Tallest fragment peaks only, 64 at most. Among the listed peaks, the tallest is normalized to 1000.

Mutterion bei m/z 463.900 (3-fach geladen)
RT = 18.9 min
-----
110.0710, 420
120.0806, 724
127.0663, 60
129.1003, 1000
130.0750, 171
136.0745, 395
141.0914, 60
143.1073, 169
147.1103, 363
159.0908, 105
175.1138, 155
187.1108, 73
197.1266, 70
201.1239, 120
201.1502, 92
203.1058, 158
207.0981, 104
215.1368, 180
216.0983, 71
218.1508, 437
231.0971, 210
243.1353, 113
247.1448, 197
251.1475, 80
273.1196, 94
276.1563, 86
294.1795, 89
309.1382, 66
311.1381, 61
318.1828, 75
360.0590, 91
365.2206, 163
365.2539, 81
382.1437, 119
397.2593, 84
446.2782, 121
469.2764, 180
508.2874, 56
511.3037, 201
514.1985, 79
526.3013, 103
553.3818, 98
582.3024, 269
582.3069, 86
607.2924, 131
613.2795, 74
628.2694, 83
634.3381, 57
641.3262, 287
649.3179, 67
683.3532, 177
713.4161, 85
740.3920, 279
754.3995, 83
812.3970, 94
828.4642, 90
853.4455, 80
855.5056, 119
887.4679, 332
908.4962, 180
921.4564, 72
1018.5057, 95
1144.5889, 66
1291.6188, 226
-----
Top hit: VGNTMFVDEHLK [low]; LGNAM(ox)FVDEHLK [low]
The evidence is split between these peptides.
Neutral mass: 1388.678 Da
Peak assignments (first sequence): 110.07: imm(H), 120.08: imm(F), 129.10: a2, 147.11: y1, 273.12: int. GNT, 397.26: y3, 508.29: y4-H2O, 526.30: y4, 613.28: b11-H2O++, 641.33: y5, 740.39: y6, 887.47: y7, 1018.51: y8

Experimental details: Digestion was done with trypsin.